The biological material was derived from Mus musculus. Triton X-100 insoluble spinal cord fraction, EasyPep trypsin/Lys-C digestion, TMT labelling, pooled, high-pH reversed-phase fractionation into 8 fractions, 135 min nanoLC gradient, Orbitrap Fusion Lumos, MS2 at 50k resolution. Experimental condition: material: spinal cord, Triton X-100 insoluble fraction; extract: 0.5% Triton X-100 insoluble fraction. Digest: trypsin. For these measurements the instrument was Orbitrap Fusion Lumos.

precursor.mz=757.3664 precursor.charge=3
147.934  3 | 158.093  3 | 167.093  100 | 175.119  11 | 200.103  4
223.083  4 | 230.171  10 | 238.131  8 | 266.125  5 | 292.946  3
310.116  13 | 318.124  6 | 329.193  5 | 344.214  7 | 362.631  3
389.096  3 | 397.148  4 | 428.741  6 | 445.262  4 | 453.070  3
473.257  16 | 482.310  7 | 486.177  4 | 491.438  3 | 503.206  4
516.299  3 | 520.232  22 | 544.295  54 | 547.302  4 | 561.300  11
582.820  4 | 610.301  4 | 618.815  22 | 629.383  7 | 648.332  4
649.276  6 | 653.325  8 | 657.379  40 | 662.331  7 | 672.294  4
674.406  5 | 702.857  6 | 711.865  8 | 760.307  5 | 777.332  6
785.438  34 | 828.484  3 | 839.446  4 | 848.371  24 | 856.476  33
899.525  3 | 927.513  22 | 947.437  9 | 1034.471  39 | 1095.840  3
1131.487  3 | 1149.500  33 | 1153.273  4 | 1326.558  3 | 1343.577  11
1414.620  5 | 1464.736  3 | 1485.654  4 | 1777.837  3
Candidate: (+229.16)-NEAIQAAH(+57.02)DSVAQEGQC(+57.02)R
Certainty: 0.90
Other candidates: n/a
Modified residues: a TMT 6/10/11-plex tag on the N-terminus, carbamidomethylation on H8 and carbamidomethylation on C17; Formula: C88[13C]4H149N30[15N]O34S; Calculated monoisotopic mass: 2269.0708 Da; Explained intensity: 75%; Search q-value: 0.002; Protein match: Ubiquitin carboxyl-terminal hydrolase isozyme L1 (Uchl1, Q9R0P9); Location: 136-153; Organism: Mus musculus; Order not shown by the fragments: G15-C17
Peak identities: 544.295 (b3); 657.379 (b4); 1034.471 (y9); 785.438 (b5); 1149.500 (y10); 856.476 (b6); 848.371 (y7); 618.815 (b9(2+)); 520.232 (y4); 927.513 (b7); 473.257 (b2); 310.116 (int(H(+57.02)D)); 1343.577 (y11); 175.119 (y1); 561.300 (b8(2+)); 230.171 (cleaved tag); 947.437 (y8); 238.131 (int(AH(+57.02)-28)); 711.865 (b11(2+)); 653.325 (b10-18(2+)); 344.214 (b1); 629.383 (a4); 662.331 (b10(2+)); 777.332 (y6); 318.124 (y2-17); 702.857 (b11-18(2+)); 649.276 (y5); 1414.620 (y12); 760.307 (y6-17); 266.125 (int(AH(+57.02))); 445.262 (a2); 397.148 (int(H(+57.02)DS)); 672.294 (y11(2+)); 610.301 (b9-17(2+)); 839.446 (b6-17); 1485.654 (y13); 200.103 (int(QA)); 503.206 (y4-17); 828.484 (a6); 516.299 (a3); 1131.487 (y10-18); 1326.558 (y11-17); 158.093 (y1-17)